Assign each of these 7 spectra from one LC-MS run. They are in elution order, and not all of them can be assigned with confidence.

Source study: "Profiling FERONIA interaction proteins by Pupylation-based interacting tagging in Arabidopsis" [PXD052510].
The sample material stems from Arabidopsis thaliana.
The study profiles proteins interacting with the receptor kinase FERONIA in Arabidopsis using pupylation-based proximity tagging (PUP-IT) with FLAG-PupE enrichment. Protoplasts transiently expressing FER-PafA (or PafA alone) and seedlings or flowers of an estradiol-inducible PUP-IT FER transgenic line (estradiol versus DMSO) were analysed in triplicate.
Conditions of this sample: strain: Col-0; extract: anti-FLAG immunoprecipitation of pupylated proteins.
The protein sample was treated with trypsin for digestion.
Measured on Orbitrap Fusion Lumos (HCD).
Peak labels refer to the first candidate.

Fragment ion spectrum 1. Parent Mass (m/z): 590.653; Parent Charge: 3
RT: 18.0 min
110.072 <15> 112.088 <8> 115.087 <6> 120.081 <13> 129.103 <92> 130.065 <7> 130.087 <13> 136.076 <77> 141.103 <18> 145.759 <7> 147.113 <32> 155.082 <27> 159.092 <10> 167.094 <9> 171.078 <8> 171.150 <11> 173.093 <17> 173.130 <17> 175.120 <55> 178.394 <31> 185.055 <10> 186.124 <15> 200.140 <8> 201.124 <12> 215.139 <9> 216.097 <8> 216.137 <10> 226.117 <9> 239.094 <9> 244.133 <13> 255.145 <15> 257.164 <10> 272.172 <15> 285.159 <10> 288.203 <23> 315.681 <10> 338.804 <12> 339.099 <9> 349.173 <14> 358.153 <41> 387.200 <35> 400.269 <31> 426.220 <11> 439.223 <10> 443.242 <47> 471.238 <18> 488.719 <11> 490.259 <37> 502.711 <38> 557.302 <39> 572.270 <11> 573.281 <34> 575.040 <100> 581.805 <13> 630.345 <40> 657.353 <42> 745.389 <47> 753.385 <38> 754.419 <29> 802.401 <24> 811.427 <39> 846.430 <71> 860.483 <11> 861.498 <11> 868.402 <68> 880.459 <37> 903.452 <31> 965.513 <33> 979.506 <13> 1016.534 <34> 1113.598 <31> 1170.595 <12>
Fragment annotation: 846.430 = y7, 175.120 = y1, 745.389 = y6, 657.353 = b6, 630.345 = y5, 557.302 = y10++, 811.427 = b8, 1016.534 = y9, 400.269 = y3, 1113.598 = y10, 754.419 = b7, 272.172 = y2, 255.145 = y2-NH3, 186.124 = b2, 315.681 = y5++, 112.088 = imm(R-NH3)
Leading candidate: KGVSD[+57.0215]LPGLTDTEKPR - 0.60; alternatively K[+57.0215]GVSDLPGLTDTEKPR - 0.05; alternatively something unlisted - 0.35

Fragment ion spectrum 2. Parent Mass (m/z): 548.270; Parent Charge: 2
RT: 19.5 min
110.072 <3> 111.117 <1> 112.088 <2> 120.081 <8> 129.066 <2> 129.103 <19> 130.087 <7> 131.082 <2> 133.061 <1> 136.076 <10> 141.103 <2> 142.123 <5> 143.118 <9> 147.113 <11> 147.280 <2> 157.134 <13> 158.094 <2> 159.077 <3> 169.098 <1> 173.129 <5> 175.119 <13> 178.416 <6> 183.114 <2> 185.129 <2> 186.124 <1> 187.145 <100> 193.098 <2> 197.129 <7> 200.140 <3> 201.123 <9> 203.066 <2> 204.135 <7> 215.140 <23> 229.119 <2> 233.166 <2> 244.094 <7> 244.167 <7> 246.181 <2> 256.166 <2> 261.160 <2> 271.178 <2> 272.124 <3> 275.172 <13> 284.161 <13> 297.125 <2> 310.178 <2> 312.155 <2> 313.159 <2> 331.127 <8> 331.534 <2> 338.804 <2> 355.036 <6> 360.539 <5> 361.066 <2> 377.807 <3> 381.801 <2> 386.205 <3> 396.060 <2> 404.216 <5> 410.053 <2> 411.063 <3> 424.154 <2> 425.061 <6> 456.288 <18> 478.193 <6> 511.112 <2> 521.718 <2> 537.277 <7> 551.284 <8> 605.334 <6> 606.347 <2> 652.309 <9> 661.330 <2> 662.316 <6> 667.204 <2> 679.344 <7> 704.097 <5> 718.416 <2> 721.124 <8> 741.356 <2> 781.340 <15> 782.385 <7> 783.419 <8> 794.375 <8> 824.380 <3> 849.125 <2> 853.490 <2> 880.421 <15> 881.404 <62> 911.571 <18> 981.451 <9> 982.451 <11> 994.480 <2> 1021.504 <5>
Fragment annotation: 187.145 = a2, 881.404 = y7, 215.140 = b2, 129.103 = y1-H2O, 284.161 = b3-H2O, 147.113 = y1, 201.123 = y2-NH3, 794.375 = y6, 551.284 = y4, 331.127 = int SDQ, 120.081 = imm(F), 244.094 = int DQ, 197.129 = b2-H2O, 130.087 = y1-NH3, 679.344 = y5, 478.193 = int SDQF, 662.316 = y5-NH3, 404.216 = y3, 200.140 = y2-H2O, 386.205 = y3-H2O, 994.480 = y8, 661.330 = y5-H2O, 203.066 = int SD
Leading candidate: TLSDQFE[+57.0215]AK - 0.65; alternatively something unlisted - 0.35

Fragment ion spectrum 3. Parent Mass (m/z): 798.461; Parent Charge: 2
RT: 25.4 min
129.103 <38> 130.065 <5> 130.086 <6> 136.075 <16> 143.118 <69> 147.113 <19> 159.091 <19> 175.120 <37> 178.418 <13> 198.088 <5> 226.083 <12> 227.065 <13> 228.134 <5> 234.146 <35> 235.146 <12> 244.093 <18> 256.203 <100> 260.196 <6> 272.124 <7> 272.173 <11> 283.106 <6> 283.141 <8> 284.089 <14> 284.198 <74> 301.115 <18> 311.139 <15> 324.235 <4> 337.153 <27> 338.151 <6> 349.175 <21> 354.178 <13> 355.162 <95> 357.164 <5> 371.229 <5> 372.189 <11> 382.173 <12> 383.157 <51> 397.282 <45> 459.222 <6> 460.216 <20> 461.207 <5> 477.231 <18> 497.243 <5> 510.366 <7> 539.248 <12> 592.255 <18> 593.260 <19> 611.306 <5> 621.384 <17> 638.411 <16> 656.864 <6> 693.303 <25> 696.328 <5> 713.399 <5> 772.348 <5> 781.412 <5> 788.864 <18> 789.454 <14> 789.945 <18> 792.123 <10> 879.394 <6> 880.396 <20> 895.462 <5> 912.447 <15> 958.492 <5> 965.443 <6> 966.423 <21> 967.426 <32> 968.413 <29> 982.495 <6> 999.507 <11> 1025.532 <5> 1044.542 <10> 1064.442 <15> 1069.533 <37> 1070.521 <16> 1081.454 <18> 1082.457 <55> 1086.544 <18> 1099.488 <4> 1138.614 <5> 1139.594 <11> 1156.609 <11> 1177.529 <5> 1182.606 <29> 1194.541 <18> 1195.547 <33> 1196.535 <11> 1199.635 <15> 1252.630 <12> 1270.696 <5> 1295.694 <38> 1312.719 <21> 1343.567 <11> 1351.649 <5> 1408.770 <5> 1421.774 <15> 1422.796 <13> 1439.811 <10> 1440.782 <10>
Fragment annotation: 256.203 = a2, 284.198 = b2, 143.118 = a1, 397.282 = b3, 1295.694 = y11-NH3, 175.120 = y1, 1069.533 = y9-NH3, 1182.606 = y10-NH3, 1312.719 = y11, 1086.544 = y9, 789.945 = precursor-NH3++, 621.384 = y5-NH3, 638.411 = y5, 1199.635 = y10, 789.454 = precursor-H2O++, 510.366 = b4, 656.864 = y11++, 982.495 = y8-NH3, 713.399 = y12++, 895.462 = y7-NH3, 1408.770 = y12-NH3, 781.412 = y6-NH3
Leading candidate: [+57.0215]-LILISSNC[+57.0215]PPLRR - 0.85; alternatively something unlisted - 0.15
Bonds covered: 6 of 12

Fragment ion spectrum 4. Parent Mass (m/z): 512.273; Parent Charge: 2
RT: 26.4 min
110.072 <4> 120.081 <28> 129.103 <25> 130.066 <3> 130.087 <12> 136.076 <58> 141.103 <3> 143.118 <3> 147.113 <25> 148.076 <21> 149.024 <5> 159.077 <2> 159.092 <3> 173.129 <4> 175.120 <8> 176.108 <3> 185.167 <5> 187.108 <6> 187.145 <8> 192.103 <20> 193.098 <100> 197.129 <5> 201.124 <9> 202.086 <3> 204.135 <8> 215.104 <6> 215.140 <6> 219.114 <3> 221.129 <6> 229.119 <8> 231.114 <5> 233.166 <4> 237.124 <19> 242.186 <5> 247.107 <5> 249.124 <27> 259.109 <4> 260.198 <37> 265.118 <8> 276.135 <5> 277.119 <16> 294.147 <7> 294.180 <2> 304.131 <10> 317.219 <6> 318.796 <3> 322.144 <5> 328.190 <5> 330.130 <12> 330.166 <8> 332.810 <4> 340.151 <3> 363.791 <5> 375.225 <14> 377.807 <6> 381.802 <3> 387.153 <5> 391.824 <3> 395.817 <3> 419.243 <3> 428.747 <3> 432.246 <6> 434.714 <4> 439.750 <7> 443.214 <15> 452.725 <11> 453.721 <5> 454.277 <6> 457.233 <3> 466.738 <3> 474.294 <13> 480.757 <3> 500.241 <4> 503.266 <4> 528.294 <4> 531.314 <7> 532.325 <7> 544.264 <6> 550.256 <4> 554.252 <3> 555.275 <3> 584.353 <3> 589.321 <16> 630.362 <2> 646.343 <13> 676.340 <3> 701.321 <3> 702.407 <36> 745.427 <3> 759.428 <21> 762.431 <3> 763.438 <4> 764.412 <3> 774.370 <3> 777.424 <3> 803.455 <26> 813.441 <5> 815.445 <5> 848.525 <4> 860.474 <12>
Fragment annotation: 193.098 = a1, 136.076 = imm(Y), 260.198 = y2, 702.407 = y6, 803.455 = y7, 129.103 = y1-H2O, 147.113 = y1, 589.321 = y5, 443.214 = int LDVD, 375.225 = y3, 474.294 = y4, 130.087 = y1-NH3, 330.130 = int DVD, 304.131 = b2-H2O, 330.166 = int TLD, 294.147 = a2, 322.144 = b2, 242.186 = y2-H2O, 328.190 = int LDV, 550.256 = b4, 503.266 = precursor-H2O++
Leading candidate: [+57.0215]-YTLDVDLK - 0.50; alternatively YTLD[+57.0215]VDLK - 0.20; alternatively something unlisted - 0.30

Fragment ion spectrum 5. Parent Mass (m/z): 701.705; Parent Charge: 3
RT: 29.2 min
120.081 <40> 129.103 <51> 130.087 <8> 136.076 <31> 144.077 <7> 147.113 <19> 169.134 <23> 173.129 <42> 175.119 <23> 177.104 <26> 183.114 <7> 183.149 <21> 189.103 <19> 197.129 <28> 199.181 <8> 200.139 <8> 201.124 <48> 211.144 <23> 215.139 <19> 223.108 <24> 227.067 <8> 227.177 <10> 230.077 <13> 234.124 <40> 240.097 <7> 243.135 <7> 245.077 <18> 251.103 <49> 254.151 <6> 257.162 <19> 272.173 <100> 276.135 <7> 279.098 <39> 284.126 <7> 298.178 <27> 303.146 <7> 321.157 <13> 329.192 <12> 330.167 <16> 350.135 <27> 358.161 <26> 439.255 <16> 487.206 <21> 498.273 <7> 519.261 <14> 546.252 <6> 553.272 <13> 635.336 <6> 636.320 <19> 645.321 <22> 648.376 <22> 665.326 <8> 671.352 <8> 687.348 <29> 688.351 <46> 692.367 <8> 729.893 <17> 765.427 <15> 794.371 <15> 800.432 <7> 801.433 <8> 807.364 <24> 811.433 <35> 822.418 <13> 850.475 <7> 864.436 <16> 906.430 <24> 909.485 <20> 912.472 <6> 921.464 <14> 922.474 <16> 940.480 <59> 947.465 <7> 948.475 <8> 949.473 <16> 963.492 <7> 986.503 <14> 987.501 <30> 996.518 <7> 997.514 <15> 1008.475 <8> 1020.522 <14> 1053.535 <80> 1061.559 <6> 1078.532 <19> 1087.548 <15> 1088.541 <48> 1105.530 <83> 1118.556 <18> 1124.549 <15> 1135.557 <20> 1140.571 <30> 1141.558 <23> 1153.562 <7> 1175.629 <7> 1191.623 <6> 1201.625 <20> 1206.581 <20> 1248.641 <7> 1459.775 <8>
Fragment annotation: 129.103 = y1-H2O, 120.081 = imm(F), 645.321 = b6, 1135.557 = y9, 147.113 = y1, 729.893 = y12++, 864.436 = y7, 130.087 = y1-NH3, 498.273 = y4, 1248.641 = y10, 963.492 = y8, 546.252 = b5, 635.336 = y5
Leading candidate: STKDNVPLID[+57.0215]VTQHGFFK - 0.30; alternatively something unlisted - 0.70

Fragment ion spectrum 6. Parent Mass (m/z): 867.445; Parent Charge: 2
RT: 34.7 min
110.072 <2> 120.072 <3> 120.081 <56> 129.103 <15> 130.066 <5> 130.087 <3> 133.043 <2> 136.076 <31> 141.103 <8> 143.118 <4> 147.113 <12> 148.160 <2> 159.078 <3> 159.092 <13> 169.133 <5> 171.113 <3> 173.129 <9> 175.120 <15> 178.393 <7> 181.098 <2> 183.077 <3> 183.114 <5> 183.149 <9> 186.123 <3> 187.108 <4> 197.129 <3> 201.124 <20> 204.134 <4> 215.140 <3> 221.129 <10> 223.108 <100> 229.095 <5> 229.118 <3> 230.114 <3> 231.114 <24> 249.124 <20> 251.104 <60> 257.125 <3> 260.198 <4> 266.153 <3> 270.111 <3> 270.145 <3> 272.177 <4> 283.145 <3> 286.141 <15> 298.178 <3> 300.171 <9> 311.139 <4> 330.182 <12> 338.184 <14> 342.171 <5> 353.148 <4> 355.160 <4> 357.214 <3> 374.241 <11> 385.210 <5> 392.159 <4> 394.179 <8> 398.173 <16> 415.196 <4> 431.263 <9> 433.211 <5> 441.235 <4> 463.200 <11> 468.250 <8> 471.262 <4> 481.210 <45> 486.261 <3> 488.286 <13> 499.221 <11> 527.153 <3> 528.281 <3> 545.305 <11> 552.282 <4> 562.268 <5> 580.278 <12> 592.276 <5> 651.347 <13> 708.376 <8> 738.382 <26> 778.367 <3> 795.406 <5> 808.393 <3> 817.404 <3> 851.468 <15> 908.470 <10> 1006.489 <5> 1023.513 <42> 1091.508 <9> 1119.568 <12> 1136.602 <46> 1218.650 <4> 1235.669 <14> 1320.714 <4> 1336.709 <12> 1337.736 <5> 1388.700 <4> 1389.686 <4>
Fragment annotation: 223.108 = a2, 251.104 = b2, 120.081 = imm(F), 1136.602 = y9, 481.210 = b4-H2O, 1023.513 = y8, 136.076 = imm(Y), 738.382 = y6, 231.114 = int FT-H2O, 201.124 = int TV, 249.124 = int FT, 398.173 = b3, 286.141 = int LD[+57.0215], 129.103 = y1-H2O, 851.468 = y7, 1235.669 = y10, 488.286 = y4, 651.347 = y5, 147.113 = y1, 1119.568 = y9-NH3, 580.278 = b5-H2O, 1336.709 = y11, 499.221 = b4, 374.241 = y3, 221.129 = int FT-CO, 173.129 = int TV-CO, 183.114 = int TV-H2O, 1006.489 = y8-NH3, 229.095 = int NN, 385.210 = int VLD[+57.0215], 311.139 = int YF, 260.198 = y2, 392.159 = int YNN, 471.262 = y4-NH3, 1218.650 = y10-NH3, 130.087 = y1-NH3, 357.214 = y3-NH3, 486.261 = int TVLD[+57.0215], 283.145 = int YF-CO
Leading candidate: SYFTVLD[+57.0215]LSYNNLK - 0.75; alternatively something unlisted - 0.25

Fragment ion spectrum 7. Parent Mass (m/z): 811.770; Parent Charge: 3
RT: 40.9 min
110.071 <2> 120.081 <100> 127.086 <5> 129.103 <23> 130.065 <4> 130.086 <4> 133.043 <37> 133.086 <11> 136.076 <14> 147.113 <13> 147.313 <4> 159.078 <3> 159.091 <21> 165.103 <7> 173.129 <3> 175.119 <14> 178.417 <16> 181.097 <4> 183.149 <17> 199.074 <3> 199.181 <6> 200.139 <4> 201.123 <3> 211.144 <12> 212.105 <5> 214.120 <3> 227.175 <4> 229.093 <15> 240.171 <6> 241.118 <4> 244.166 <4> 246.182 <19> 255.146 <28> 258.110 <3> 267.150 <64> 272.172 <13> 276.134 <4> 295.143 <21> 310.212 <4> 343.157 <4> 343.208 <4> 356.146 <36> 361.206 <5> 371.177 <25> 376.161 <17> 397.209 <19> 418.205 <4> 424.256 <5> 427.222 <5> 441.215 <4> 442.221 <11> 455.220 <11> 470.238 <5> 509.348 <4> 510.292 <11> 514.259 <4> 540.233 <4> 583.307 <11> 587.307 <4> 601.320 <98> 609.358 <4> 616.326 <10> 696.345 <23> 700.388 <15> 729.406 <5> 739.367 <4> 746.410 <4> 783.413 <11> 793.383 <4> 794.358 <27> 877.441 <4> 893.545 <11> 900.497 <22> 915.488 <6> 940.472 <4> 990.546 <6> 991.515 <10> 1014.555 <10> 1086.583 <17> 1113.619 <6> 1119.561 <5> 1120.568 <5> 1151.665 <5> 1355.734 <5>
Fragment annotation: 120.081 = imm(F), 601.320 = y5, 267.150 = a2, 133.043 = imm(C(cam)), 356.146 = int PE[+14.0157]D, 371.177 = int C[+57.0215]PI, 129.103 = y1-H2O, 900.497 = y8, 159.091 = imm(W), 295.143 = b2, 246.182 = y2, 183.149 = int PI-CO, 1086.583 = y9, 700.388 = y6, 147.113 = y1, 211.144 = int PI, 583.307 = y5-H2O, 991.515 = b8, 361.206 = y3, 424.256 = int PIVN, 310.212 = int PIV, 130.086 = y1-NH3, 241.118 = int PE[+14.0157], 173.129 = int SL-CO, 201.123 = int SL, 214.120 = int VN
Leading candidate: FFC[+57.0215]PIVNLDKLWSLVPE[+14.0157]DVK - 0.40; alternatively something unlisted - 0.60